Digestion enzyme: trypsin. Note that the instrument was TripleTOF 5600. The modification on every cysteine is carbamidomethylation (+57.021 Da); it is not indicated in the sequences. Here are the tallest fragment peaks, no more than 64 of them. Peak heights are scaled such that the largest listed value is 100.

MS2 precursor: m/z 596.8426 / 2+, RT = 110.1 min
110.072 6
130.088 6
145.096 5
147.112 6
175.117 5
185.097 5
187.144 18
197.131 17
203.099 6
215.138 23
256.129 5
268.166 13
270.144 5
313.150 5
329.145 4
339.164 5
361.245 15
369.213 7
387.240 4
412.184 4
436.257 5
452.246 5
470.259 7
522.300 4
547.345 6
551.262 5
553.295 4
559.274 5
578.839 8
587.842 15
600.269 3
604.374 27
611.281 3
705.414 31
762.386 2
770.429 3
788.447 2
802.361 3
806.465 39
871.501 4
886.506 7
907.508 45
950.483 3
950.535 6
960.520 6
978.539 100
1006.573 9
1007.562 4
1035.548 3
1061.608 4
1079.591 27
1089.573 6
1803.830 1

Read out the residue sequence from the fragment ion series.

For precursor m/z 596.8426 and charge 2+: neutral mass 1191.671 Da.

The y series goes from the C-terminus, and its starting value is water plus a proton (19.018):
y1 147.112: +128.094 = K
y3 361.245: +214.133 = a gap that may be L/I + T (this step gives no order)
y5 547.345: +186.100 = a gap that may be S + V (this step gives no order)
y6 604.374: +57.029 = G
y7 705.414: +101.040 = T
y8 806.465: +101.051 = T
y9 907.508: +101.043 = T
y10 978.539: +71.031 = A
y11 1079.591: +101.052 = T
From the last y ion to the whole peptide (MH+): 113.09 = L/I

These singly charged ions give only part of the sequence: LTATTTG{186.100}{214.133}K. Mass does not tell L from I, so L stands for either.

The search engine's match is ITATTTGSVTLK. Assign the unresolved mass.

The gap of 186.100 is SV, calculated 186.100.
The gap of 214.133 is TL, calculated 214.132.
Whole peptide: calculated 1191.671 Da, measured 1191.671.

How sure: near certain, 99%
Interpreted peaks: y1-NH3 (130.088), y1 (147.112), a2 (187.144), b2-H2O (197.131), b2 (215.138), b3-H2O (268.166), y3 (361.245), b4-H2O (369.213), b5-H2O (470.259), y5 (547.345), precursor-H2O++ (587.842), y6 (604.374), y7 (705.414), y8-H2O (788.447), y8 (806.465), y9 (907.508), y10 (978.539), y11 (1079.591)